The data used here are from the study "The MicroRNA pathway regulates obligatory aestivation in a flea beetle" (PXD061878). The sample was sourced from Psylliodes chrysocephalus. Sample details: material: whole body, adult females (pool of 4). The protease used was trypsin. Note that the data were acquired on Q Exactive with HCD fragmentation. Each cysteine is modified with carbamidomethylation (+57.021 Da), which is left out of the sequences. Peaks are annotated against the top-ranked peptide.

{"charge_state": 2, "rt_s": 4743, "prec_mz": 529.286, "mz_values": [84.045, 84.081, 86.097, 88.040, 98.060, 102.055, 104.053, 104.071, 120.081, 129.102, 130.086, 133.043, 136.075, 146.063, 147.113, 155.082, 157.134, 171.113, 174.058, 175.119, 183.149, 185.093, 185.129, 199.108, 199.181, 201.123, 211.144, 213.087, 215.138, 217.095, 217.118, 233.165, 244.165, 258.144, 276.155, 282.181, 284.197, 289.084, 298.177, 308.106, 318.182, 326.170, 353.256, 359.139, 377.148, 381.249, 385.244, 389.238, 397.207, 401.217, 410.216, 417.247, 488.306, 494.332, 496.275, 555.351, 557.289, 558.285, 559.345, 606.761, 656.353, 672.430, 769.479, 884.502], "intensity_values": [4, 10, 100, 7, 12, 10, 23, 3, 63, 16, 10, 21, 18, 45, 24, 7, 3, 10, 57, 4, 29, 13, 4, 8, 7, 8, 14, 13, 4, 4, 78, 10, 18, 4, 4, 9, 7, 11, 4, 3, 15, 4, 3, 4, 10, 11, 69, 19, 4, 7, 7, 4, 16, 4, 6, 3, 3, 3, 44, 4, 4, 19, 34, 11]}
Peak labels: 147.113 y1; 276.155 y2; 389.238 y3; 488.306 y4; 559.345 y5; 672.430 y6; 769.479 y7; 385.244 y7++; 884.502 y8; 174.058 b1; 289.084 b2; 129.102 y1-H2O; 130.086 y1-NH3; 258.144 y2-H2O; 146.063 a1; 157.134 int IA-CO; 171.113 int AV; 183.149 int PI-CO; 185.093 int DP-CO; 185.129 int IA; 211.144 int PI; 213.087 int DP; 282.181 int PIA; 284.197 int IAV; 326.170 int DPI; 381.249 int PIAV; 397.207 int DPIA; 494.332 int PIAVL; 84.045 E-H2O immonium; 84.081 K-NH3 immonium; 86.097 L/I immonium; 88.040 D immonium; 102.055 E immonium; 104.053 M immonium
Call: [+42.0106]-MDPIAVLEK (very high, 99%)
Formula: C47H80N10O15S
From protein: Dynactin subunit 3 (PSYICH_LOCUS9929, A0A9P0GBA9)
Organism: Psylliodes chrysocephalus
Measured neutral mass: 1056.557 Da